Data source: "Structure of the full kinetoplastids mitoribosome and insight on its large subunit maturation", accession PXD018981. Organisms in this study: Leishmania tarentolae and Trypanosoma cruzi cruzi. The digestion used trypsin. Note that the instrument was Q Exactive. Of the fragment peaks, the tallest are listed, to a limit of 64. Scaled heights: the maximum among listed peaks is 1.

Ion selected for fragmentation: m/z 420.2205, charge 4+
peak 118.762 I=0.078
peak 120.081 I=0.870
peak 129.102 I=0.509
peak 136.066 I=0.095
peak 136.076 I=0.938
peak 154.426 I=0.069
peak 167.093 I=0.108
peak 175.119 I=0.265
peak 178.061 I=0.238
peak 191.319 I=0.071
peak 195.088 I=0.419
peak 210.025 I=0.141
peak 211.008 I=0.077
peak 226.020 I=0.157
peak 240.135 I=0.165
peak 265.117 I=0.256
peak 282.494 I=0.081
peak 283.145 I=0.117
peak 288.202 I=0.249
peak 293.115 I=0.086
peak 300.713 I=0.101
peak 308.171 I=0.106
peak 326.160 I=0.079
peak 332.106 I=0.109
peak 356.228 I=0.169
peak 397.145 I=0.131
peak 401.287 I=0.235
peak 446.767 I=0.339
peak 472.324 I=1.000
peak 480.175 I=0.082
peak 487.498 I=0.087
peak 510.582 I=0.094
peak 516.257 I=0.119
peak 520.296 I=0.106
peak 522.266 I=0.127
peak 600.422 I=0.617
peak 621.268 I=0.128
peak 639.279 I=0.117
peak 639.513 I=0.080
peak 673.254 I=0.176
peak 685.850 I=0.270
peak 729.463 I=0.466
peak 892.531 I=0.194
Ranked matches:
1) LGHSDEFYEKALLR | 0.99
Formula: C76H116N20O23
Monoisotopic mass: 1676.8522 Da
Observed mass: 1676.853 Da
Order not fixed by the main ion series: G2-H3, S4-E6
Ions assigned: Imm-F = 120.081; Imm-Y = 136.076; int. GH-CO = 167.093; y1 = 175.119; int. GH = 195.088; int. YE-CO = 265.117; y2 = 288.202; int. YE = 293.115; y5++ = 300.713; b3 = 308.171; int. SDE = 332.106; y6-H2O++ = 356.228; int. GHSD = 397.145; y3 = 401.287; y7++ = 446.767; y4 = 472.324; y8++ = 520.296; y13+++ = 522.266; y5 = 600.422; b6-H2O = 621.268; b6 = 639.279; y11++ = 685.850; y6 = 729.463; y7 = 892.531